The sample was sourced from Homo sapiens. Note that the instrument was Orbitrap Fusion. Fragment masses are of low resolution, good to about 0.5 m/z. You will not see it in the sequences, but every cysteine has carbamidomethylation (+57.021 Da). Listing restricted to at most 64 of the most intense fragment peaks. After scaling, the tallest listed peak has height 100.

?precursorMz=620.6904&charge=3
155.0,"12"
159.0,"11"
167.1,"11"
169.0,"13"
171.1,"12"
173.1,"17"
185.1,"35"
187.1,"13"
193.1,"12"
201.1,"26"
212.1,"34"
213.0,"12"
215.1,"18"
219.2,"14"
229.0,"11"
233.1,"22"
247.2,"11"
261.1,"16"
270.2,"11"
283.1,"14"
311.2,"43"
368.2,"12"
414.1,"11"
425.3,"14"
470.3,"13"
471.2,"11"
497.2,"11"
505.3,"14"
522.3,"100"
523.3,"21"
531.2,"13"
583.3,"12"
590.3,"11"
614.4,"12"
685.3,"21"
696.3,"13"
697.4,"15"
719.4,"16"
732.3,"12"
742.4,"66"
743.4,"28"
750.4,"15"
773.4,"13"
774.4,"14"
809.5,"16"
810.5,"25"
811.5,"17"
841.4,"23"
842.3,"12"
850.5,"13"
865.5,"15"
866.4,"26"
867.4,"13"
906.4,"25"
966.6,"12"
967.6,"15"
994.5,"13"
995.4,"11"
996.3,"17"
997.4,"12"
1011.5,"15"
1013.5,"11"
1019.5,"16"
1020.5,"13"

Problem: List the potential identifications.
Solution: VK[Label:13C(6)15N(2)]DGQLTVGLVGYPNVGK[Label:13C(6)15N(2)]
Est. probability: 0.99
Other contenders: none in contention

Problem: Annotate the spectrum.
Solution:
y1	155.0
y2	212.1
y3	311.2
y5	522.3
y6	685.3
y7	742.4
y8	841.4
y10	1011.5
b7	750.4
b9	906.4
b10	1019.5
b2-NH3	219.2
b7-H2O	732.3
y4 or b8++	425.3
y5 isotope	523.3
y7 isotope	743.4
y8 isotope	842.3
b10 isotope	1020.5

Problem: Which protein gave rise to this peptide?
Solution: Large subunit GTPase 1 homolog (LSG1, Q9H089), residues 382 to 399.

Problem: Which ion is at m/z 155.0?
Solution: m/z 155.0 is labelled y1, which refers to the last residue (K), charge 1+.

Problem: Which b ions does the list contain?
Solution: b7, b9 and b10.

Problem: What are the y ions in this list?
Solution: y1, y2, y3, y5, y6, y7, y8 and y10.